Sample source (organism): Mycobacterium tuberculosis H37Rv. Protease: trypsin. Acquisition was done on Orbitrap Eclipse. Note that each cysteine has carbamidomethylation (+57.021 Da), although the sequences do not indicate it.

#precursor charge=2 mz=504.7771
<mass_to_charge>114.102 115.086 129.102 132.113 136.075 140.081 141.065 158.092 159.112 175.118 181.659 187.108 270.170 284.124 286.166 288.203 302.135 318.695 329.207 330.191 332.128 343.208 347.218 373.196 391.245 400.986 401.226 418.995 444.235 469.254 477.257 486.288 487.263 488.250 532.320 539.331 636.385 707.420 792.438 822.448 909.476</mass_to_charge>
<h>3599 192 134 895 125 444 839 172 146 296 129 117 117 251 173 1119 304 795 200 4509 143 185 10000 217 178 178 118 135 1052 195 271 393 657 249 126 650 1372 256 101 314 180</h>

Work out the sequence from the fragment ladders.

Since the precursor at m/z 504.7771 has charge 2+, its neutral mass is 1007.540 Da.

Series: y; read from: C-terminus; start: water plus a proton (19.018):
y1 175.118: +156.100 = R
y3 343.208: +168.090 = perhaps A + P (order unknown)
y5 539.331: +196.123 = perhaps P + V (order unknown)
y6 636.385: +97.054 = P
y7 707.420: +71.035 = A
y8 822.448: +115.028 = D
y9 909.476: +87.028 = S
Interval from the last y ion to the full peptide (MH+): 99.07 = V

Stepping through the b ions from the N-terminus, beginning from a proton (1.007):
b2 187.108: +186.101 = perhaps S + V (order unknown)
b3 302.135: +115.027 = D

What the steps support is VSDAP[196.123 Da][168.090 Da]R; they leave the rest open.

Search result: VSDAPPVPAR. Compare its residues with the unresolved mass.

196.123: PV, 196.121 by calculation
168.090: PA, 168.090 by calculation
Its calculated mass is 1007.540 Da, and the precursor gives 1007.540.

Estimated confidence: 0.99
Annotated peaks:
y1-NH3	158.092
a2	159.112
y1	175.118
b2	187.108
y5^2	270.170
b3-H2O	284.124
b3	302.135
y6^2	318.695
y3	343.208
y5	539.331
y6	636.385
y7	707.420
y8	822.448
y9	909.476